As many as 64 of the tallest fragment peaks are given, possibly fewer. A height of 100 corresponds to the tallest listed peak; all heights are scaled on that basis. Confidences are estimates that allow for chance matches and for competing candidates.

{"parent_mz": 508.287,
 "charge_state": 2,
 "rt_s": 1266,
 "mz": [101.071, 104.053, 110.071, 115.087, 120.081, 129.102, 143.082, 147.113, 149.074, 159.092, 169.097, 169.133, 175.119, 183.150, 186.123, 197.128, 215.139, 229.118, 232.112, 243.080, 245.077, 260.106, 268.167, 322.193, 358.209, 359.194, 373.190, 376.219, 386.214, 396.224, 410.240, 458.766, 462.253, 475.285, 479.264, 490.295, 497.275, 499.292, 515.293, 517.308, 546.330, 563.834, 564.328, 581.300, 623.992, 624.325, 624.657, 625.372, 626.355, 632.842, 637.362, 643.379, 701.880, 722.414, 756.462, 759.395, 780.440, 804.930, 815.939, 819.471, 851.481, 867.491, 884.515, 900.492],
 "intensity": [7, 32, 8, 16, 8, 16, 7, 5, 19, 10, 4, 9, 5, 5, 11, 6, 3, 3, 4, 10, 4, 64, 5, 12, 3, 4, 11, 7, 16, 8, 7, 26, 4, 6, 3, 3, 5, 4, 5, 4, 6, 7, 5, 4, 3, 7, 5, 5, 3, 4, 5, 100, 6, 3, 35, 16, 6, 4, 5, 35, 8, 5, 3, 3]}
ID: MQLPAVQTK
Certainty: 99%
Modified residues: none; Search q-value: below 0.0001; Precursor neutral mass: 1014.559 Da; Stretches of unproven order: Q7-T8
Identified fragments: {"101.07": "imm Q", "104.05": "imm M", "129.10": "y1-H2O", "147.11": "y1", "169.10": "int PA", "232.11": "a2", "243.08": "b2-NH3", "260.11": "b2", "268.17": "int PAV", "322.19": "y6++", "358.21": "y3-H2O", "359.19": "y3-NH3", "373.19": "b3", "376.22": "y3", "396.22": "int PAVQ", "410.24": "int QLPA", "475.29": "y4", "497.28": "int PAVQT", "546.33": "y5", "625.37": "y6-H2O", "626.36": "y6-NH3", "643.38": "y6", "756.46": "y7", "867.49": "y8-NH3", "884.52": "y8"}

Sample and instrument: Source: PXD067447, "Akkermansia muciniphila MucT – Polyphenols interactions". The origin of the sample is Akkermansia muciniphila ATCC BAA-835. Experimental condition: strain: MucT (ATCC BAA-835); material: cells; medium: basal medium; treatment: vehicle control; time: 12 h. Digestion was done with trypsin. MS instrument: Orbitrap Exploris 480 | fragmentation: HCD.